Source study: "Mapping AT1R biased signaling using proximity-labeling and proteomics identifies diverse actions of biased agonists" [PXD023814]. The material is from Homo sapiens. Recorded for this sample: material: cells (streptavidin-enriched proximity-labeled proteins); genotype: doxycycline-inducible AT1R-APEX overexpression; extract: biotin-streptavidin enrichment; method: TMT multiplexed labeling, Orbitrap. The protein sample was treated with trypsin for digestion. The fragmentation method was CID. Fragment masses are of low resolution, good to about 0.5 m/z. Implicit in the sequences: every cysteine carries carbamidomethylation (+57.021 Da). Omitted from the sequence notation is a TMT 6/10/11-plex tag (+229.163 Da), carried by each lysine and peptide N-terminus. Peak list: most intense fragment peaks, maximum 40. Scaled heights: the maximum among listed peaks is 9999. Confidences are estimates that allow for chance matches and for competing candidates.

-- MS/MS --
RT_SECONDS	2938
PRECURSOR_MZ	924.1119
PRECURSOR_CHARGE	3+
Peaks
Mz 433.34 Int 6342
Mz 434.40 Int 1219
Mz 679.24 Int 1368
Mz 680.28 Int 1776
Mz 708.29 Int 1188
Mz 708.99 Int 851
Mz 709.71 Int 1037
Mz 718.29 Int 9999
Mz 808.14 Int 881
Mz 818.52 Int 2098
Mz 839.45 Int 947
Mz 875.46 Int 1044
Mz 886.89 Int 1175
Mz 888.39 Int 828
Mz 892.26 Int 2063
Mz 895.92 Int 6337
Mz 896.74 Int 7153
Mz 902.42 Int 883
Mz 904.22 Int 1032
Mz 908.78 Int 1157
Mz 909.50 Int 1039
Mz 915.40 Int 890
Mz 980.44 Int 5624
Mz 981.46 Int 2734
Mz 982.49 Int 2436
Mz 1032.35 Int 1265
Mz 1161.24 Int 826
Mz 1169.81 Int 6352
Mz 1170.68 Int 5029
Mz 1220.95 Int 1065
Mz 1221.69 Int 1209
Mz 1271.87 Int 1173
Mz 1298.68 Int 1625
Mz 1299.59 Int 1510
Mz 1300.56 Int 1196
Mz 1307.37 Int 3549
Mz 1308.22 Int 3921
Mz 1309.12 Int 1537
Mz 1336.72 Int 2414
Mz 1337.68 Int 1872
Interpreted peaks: none made
Sequences that fit: unassigned
Measured neutral mass: 2769.314 Da